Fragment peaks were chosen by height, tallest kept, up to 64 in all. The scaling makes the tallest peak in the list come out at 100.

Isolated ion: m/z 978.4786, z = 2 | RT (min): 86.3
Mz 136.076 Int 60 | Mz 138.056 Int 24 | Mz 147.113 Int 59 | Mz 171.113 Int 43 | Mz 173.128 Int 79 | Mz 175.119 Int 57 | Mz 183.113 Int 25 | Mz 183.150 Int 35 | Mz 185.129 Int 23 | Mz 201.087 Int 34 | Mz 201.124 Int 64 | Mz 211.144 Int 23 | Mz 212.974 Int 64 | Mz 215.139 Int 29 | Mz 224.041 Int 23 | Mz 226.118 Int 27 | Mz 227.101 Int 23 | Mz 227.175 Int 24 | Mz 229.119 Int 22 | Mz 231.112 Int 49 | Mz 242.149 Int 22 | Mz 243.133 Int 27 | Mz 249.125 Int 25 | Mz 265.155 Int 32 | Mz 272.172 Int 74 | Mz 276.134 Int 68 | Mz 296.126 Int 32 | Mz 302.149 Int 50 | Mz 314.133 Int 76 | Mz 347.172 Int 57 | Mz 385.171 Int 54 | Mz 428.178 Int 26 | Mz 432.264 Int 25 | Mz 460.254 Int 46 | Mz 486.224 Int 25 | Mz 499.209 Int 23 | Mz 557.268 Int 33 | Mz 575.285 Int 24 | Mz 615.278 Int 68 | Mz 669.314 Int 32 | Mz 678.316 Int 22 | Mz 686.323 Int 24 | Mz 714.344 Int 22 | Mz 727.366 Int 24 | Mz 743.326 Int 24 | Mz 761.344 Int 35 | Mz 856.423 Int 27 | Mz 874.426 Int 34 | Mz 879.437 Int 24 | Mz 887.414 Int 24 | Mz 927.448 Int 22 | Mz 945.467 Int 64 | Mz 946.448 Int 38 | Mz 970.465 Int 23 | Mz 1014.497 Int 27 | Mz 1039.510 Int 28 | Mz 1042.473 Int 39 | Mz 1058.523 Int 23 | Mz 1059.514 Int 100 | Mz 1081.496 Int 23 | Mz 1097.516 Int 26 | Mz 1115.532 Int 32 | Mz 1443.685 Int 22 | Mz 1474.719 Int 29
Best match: AGFALDEGLANPTDAFTVF (confidence 99%)
Theoretical neutral mass: 1954.9313 Da | Share of listed intensity explained: 39% | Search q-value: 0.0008 | Protein's organism: Bos taurus | Order not fixed by the main ion series: A1-F3, E7-G8, P12-A15, F16-T17, V18-F19
Identified fragments:
m/z 242.149: GLA internal
m/z 265.155: y2
m/z 276.134: b3
m/z 296.126: PTD-H2O internal
m/z 314.133: PTD internal
m/z 347.172: b4
m/z 385.171: PTDA internal
m/z 428.178: NPTD internal
m/z 432.264: a5
m/z 460.254: b5
m/z 557.268: b6-H2O
m/z 575.285: b6
m/z 686.323: b7-H2O
m/z 743.326: b8-H2O
m/z 761.344: b8
m/z 856.423: b9-H2O
m/z 874.426: b9
m/z 879.437: y8-H2O
m/z 927.448: b10-H2O
m/z 945.467: b10
m/z 1042.473: b11-NH3
m/z 1059.514: b11
m/z 1443.685: b15

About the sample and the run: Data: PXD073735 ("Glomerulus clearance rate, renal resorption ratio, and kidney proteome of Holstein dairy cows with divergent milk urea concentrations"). Derived from Bos taurus. Sample conditions: strain: German Holstein; material: kidney cortex and medulla; medium: total mixed ration, 15% crude protein. Digestion was done with trypsin. Data were collected on Q Exactive HF.